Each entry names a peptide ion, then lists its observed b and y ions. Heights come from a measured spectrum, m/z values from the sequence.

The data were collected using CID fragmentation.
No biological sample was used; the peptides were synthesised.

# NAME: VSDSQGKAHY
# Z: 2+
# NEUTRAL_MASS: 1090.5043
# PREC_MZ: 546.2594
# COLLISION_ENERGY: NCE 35
m/e,INTENSITY,assignment
182.081,6,y1
187.108,2,b2
302.135,3,b3
319.140,14,y2
352.180,2,y6^2+
387.193,3,b8^2+
389.167,3,b4
390.177,4,y3
395.696,8,y7^2+
453.209,23,y8^2+
455.723,100,b9^2+
496.725,39,y9^2+
517.225,8,b5
518.272,11,y4
575.294,21,y5
702.342,2,b7
703.352,4,y6
773.379,10,b8
790.384,11,y7
905.411,7,y8
910.438,5,b9
992.443,3,y9

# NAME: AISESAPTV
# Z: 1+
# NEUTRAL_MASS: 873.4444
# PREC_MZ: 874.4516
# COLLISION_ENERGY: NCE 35
m/e,INTENSITY,assignment
316.187,21,y3
387.224,6,y4
401.203,1,b4
474.256,5,y5
488.235,1,b5
559.272,100,b6
603.298,4,y6
656.325,4,b7
690.330,17,y7
757.373,24,b8
803.415,2,y8

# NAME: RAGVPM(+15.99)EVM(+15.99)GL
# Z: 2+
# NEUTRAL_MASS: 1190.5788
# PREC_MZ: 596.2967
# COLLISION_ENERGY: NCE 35
m/e,INTENSITY,assignment
189.123,3,y2
228.146,2,b2
285.167,3,b3
336.159,22,y3
384.235,100,b4
428.721,4,b8^2+
435.227,8,y4
481.288,2,b5
502.239,63,b9^2+
530.749,42,b10^2+
564.270,34,y5
628.324,7,b6
711.305,2,y6
757.366,6,b7
808.358,92,y7
856.435,36,b8
907.426,1,y8
964.448,2,y9
1003.470,9,b9
1060.491,2,b10

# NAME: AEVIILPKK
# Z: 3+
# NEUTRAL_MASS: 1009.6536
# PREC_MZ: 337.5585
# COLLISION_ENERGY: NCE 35
m/e,INTENSITY,assignment
201.087,20,b2
243.176,2,y4^2+
300.155,3,b3
356.260,10,y6^2+
372.261,6,y3
405.794,100,y7^2+
413.239,2,b4
470.315,6,y8^2+
485.345,2,y4
526.324,4,b5
598.429,6,y5

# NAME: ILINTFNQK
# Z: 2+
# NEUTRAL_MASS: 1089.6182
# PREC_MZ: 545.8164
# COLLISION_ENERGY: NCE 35
m/e,INTENSITY,assignment
227.175,36,b2
275.171,2,y2
340.259,10,b3
389.214,13,y3
432.732,18,y7^2+
454.302,6,b4
489.274,7,y8^2+
536.283,51,y4
555.350,2,b5
637.330,15,y5
702.419,5,b6
751.373,48,y6
816.461,2,b7
864.457,100,y7
944.520,2,b8
977.541,5,y8

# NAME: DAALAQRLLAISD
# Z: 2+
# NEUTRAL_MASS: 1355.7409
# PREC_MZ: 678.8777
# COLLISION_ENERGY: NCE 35
m/e,INTENSITY,assignment
221.077,4,y2
334.161,2,y3
405.198,6,y4
476.782,3,b9^2+
512.301,45,b10^2+
518.282,2,y5
568.843,100,b11^2+
570.288,4,b6
585.846,1,y11^2+
612.359,8,b12^2+
621.364,1,y12^2+
631.366,2,y6
726.389,1,b7
839.473,3,b8
952.557,18,b9
1023.595,20,b10
1136.679,12,b11